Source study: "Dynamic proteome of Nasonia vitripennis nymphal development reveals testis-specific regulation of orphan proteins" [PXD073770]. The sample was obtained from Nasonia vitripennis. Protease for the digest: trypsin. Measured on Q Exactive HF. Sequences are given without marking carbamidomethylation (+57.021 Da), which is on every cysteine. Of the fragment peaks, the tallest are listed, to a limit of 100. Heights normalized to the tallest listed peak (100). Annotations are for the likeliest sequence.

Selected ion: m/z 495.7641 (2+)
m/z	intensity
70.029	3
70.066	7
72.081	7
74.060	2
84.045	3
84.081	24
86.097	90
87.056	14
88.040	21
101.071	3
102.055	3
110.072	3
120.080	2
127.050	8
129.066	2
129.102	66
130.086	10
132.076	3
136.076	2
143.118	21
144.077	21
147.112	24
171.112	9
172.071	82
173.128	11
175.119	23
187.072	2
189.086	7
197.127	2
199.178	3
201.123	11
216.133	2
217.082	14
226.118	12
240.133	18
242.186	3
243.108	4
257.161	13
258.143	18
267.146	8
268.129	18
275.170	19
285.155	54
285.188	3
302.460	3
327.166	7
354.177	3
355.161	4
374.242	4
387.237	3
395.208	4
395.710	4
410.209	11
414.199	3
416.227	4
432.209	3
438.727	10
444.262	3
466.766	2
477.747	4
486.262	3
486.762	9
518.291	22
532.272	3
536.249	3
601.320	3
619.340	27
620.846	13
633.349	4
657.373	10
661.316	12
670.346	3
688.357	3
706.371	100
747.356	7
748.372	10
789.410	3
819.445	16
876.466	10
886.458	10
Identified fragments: 147.112 y1, 275.170 y2, 374.242 y3, 518.291 y5, 619.340 y6, 706.371 y7, 172.071 b2, 285.155 b3, 129.102 y1-H2O, 130.086 y1-NH3, 258.143 y2-NH3, 688.357 y7-H2O, 267.146 b3-H2O, 268.129 b3-NH3, 354.177 b4-H2O, 355.161 b4-NH3, 87.056 a1, 144.077 a2, 257.161 a3, 486.762 precursor-H2O++, 143.118 internal-GL-CO, 171.112 internal-GL, 173.128 internal-LS-CO, 189.086 internal-ST, 201.123 internal-LS, 72.081 Imm-V, 74.060 Imm-T, 84.045 Imm-Q-NH3, 84.081 Imm-K-NH3, 86.097 Imm-L/I, 101.071 Imm-Q
Best candidate: NGLSTGSVQK
Confidence: 0.99
PTMs: none | Elemental formula: C40H71N13O16 | Calculated mass: 989.5142 Da | Precursor mass error: -0.5 ppm | Matched intensity: 70% | Bond coverage: 7 of 9 | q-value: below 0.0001 | Protein match: Gamma-interferon inducible lysosomal thiol reductase (100117923, A0A7M7LLQ4) | Organism: Nasonia vitripennis | Observed mass: 989.514 Da | Stretches of unproven order: N1-G2, G6-S7